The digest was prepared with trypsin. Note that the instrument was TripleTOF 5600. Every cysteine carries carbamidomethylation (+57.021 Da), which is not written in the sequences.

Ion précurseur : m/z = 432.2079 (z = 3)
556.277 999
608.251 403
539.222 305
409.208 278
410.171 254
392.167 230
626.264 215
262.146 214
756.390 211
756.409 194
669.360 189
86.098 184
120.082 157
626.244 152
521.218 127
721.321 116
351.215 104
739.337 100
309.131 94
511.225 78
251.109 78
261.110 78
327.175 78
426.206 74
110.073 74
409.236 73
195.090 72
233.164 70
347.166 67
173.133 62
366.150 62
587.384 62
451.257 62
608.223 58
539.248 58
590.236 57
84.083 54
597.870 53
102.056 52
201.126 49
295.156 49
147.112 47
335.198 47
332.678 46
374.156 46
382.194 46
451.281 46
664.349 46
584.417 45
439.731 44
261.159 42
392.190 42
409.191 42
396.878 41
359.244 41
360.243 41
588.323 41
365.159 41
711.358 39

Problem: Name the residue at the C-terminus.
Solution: Lysine (K).

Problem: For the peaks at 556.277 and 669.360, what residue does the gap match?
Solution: It works out to 113.083, which fits leucine or isoleucine (L/I) (residue mass 113.084).

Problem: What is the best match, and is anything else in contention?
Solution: HGGGTESLFFDK
Probability correct: 99%

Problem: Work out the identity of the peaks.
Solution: 86.098 [immonium L/I]; 102.056 [immonium E]; 110.073 [immonium H]; 120.082 [immonium F]; 147.112 [y1]; 195.090 [b2]; 233.164 [int. LF-CO]; 261.110 [b6-H2O(2+)]; 261.159 [int. LF]; 309.131 [b4]; 392.167 [b5-H2O]; 409.208 [y3]; 410.171 [b5]; 426.206 [p-H2O(3+)]; 511.225 [a6]; 521.218 [b6-H2O]; 539.222 [b6]; 539.248 [y4-NH3]; 556.277 [y4]; 608.251 [b7-H2O]; 626.244 [b7]; 669.360 [y5]; 721.321 [b8-H2O]; 739.337 [b8]; 756.390 [y6]

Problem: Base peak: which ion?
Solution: m/z 556.277 is identified as y4, representing the last 4 residues (FFDK), charge 1+.